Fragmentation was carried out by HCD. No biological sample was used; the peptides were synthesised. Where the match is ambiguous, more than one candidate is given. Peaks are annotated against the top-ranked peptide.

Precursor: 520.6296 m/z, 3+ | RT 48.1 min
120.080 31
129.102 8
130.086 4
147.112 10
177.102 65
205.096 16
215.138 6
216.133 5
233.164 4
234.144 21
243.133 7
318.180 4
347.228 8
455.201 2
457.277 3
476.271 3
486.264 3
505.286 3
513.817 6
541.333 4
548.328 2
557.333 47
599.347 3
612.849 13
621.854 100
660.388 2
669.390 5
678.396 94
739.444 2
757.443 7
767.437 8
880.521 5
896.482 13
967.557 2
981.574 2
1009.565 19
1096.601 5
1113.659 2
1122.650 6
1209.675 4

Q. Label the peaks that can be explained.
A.
mz,ion
147.112,y1 +K
234.144,y2 +S
347.228,y3 +L
476.271,y4 +E
660.388,y6 +AL
757.443,y7 +P
457.277,y8++ +R
513.817,y9++ +I
1113.659,y10 +S
557.333,y10++
621.854,y11++ +E
678.396,y12++ +I
205.096,b2 +GF
318.180,b3 +I
486.264,b9++
129.102,y1-H2O
130.086,y1-NH3
216.133,y2-H2O
548.328,y10-H2O++
612.849,y11-H2O++
669.390,y12-H2O++
177.102,a2
215.138,internal-IE-CO
243.133,internal-IE
120.080,immonium F

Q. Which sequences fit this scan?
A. GFIESIRPALELSK, firm

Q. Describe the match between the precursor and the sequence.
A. Computed m/z 520.6312, giving -3.2 ppm error.

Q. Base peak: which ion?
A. mz=621.854; ion=y11++; description=the last 11 residues (ESIRPALELSK), charge 2+